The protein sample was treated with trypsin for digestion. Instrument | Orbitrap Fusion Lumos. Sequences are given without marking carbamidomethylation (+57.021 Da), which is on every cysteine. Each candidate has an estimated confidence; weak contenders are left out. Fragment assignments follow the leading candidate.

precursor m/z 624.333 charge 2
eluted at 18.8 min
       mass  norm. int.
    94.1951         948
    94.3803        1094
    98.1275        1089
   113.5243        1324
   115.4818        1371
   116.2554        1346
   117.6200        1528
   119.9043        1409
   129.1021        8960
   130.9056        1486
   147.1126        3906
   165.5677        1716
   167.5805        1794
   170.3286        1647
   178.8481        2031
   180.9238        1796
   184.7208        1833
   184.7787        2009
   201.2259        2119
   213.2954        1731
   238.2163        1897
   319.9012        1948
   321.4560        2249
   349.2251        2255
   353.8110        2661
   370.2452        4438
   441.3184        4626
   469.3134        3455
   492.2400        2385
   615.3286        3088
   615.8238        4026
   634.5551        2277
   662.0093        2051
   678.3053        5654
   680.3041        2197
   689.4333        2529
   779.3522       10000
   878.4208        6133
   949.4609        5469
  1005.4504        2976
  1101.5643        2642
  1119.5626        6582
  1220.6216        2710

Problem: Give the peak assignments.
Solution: 147.1126: y1+; 492.2400: y5+; 678.3053: y7+; 779.3522: y8+; 878.4208: y9+; 949.4609: y10+; 1119.5626: y12+; 370.2452: b4+; 469.3134: b5+; 129.1021: y1-H2O+; 441.3184: a5+; 615.3286: parent-H2O++; 615.8238: parent-NH3++

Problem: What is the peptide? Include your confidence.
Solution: KGLAVTGEGNSSK 99%

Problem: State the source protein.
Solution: Membrane protein (PI172_2121, A0AAD1BJK9), residues 340 to 352 (other genes whose proteins hold it: 10).